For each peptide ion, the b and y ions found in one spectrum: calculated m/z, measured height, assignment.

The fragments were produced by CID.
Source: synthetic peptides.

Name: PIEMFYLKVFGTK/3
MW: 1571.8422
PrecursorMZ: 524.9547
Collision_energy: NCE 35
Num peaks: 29
211.144 6 b2
248.160 1 y2
276.163 1 y5++
305.182 2 y3
340.187 5 b3
340.211 5 y6++
396.753 1 y7++
452.250 6 y4
471.227 3 b4
478.284 4 y8++
551.319 12 y5
551.818 12 y9++
561.307 2 b9++
617.339 11 y10++
618.296 6 b5
634.841 1 b10++
663.352 1 b11++
679.414 7 y6
681.860 100 y11++
738.402 35 y12++
781.359 5 b6
792.498 4 y7
894.443 3 b7
955.561 2 y8
1022.538 1 b8
1102.630 2 y9
1121.606 1 b9
1233.670 1 y10
1268.675 1 b10

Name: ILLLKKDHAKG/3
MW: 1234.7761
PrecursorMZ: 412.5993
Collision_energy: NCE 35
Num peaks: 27
138.089 1 y3++
204.134 2 y2
206.619 2 y4++
227.175 16 b2
264.132 1 y5++
275.171 1 y3
291.223 1 b5++
328.180 1 y6++
340.259 2 b3
355.270 1 b6++
392.227 6 y7++
412.230 1 y4
412.784 1 b7++
448.769 16 y8++
453.344 1 b4
481.313 1 b8++
505.311 100 y9++
516.832 1 b9++
527.257 1 y5
561.853 28 y10++
581.438 2 b5
655.352 2 y6
709.533 1 b6
783.447 1 y7
824.560 1 b7
896.531 1 y8
1032.656 1 b9

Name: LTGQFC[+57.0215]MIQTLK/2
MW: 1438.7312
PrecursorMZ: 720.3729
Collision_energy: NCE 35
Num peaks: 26
215.139 5 b2
260.197 4 y2
272.160 1 b3
361.245 26 y3
367.217 1 y6++
400.219 11 b4
447.233 1 y7++
489.303 46 y4
520.767 15 y8++
547.287 12 b5
584.796 6 y9++
602.387 26 y5
613.307 41 y10++
663.831 29 y11++
707.318 6 b6
733.428 29 y6
838.359 8 b7
893.458 92 y7
951.443 20 b8
1040.527 100 y8
1079.501 17 b9
1168.585 6 y9
1180.549 6 b10
1225.607 46 y10
1293.633 11 b11
1326.654 2 y11

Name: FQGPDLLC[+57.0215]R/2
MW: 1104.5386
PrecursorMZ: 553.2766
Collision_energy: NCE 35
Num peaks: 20
175.119 1 y1
276.134 31 b2
281.163 1 y4++
333.156 6 b3
335.150 6 y2
338.676 1 y5++
387.202 1 y6++
415.713 4 y7++
430.208 1 b4
448.234 8 y3
479.742 5 y8++
545.235 23 b5
561.318 6 y4
658.320 2 b6
676.345 4 y5
771.404 2 b7
773.397 13 y6
830.419 100 y7
931.434 1 b8
958.477 1 y8

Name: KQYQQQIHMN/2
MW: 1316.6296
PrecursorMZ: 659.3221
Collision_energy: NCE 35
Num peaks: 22
257.161 5 b2
264.101 7 y2
401.160 31 y3
420.224 5 b3
449.714 1 y7++
459.246 3 b7++
514.244 31 y4
527.775 100 b8++
531.245 9 y8++
548.283 4 b4
593.295 68 b9++
595.275 13 y9++
642.303 34 y5
676.341 6 b5
770.361 10 y6
804.400 8 b6
898.420 9 y7
917.484 53 b7
1054.543 20 b8
1061.483 28 y8
1185.583 3 b9
1189.542 12 y9

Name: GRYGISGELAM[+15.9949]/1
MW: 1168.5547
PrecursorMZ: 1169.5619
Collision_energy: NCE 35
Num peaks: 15
350.174 1 y3
377.193 2 b3
434.215 2 b4
536.238 1 y5
547.299 5 b5
623.271 3 y6
634.331 7 b6
691.352 6 b7
736.355 1 y7
793.376 2 y8
820.395 86 b8
933.479 14 b9
956.439 6 y9
1004.516 100 b10
1112.541 1 y10